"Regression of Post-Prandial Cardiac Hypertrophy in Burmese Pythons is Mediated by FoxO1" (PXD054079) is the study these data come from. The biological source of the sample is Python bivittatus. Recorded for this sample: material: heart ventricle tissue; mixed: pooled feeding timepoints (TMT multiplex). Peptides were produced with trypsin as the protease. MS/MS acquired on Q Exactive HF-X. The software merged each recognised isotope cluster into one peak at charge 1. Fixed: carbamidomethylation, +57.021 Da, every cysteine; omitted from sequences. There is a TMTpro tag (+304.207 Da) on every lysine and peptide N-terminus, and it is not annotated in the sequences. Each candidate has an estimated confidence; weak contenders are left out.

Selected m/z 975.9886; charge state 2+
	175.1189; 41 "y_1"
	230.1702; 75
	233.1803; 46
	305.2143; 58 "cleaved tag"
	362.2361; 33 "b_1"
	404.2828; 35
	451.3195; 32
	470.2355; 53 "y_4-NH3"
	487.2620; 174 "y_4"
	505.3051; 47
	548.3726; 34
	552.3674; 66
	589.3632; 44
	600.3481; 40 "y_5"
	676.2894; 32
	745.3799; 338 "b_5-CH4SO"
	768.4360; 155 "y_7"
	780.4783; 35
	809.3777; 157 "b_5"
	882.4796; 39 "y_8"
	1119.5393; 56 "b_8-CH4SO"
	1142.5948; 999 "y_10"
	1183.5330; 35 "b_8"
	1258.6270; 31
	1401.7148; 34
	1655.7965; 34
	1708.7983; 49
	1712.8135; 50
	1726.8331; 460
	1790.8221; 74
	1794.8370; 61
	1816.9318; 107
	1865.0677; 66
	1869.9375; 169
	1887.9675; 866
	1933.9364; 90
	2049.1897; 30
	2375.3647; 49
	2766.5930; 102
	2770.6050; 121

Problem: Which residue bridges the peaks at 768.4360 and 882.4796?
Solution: They sit 114.0436 apart, and that matches asparagine (N) (residue mass 114.0429).

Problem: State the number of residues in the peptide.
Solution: It contains 15 residues.

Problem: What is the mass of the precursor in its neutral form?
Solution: The neutral mass is 1949.963 Da, from (m/z − 1.00728) × 2.

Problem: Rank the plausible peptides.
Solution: GM(+15.99)NADPYNPALPTNR (confidence 0.99)